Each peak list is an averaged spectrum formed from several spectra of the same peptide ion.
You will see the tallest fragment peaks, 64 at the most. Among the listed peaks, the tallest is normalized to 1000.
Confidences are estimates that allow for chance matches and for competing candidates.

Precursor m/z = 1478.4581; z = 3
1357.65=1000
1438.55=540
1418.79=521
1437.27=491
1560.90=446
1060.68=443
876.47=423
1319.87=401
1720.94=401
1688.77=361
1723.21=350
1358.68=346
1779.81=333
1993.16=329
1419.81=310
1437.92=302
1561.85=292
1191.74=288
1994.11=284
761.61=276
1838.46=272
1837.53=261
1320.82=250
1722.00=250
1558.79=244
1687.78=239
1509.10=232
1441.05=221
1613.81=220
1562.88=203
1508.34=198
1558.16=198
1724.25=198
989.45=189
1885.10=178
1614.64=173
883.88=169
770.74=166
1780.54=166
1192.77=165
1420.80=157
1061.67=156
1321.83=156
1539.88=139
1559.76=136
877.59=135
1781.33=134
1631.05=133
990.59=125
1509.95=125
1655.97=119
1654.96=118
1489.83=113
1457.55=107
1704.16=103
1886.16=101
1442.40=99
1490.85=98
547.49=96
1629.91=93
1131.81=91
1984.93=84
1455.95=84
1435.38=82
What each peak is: {"1441.05": "y7", "770.74": "y8++", "1654.96": "y9", "1885.10": "y11", "1357.65": "y18++", "1437.27": "y19++", "1508.34": "y21++", "1558.16": "y22++", "1687.78": "y24++", "1723.21": "y25++", "1779.81": "y26++", "547.49": "b2", "761.61": "b4", "876.47": "b5", "1060.68": "b7", "1191.74": "b8", "1319.87": "b9", "1418.79": "b10", "1489.83": "b11", "1560.90": "b12", "1720.94": "b13", "877.59": "b5 isotope", "1061.67": "b7 isotope", "1192.77": "b8 isotope", "1320.82": "b9 isotope", "1419.81": "b10 isotope", "1490.85": "b11 isotope", "1561.85": "b12 isotope", "1655.97": "y9 isotope", "1722.00": "b13 isotope", "1886.16": "y11 isotope"}
Top hit: (itraq8)-ELVDDLAMQVAAC(cam)PQVEYLVTEDVSEEIVK(itraq8)K(itraq8) (prob. 99%)
Calculated monoisotopic mass: 4432.3525 Da; Share of listed intensity explained: 58%; Protein's organism: Arabidopsis thaliana

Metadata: The material is from Arabidopsis thaliana. Fragmentation type: CID. The fragment scans are low resolution (about ±0.5 m/z).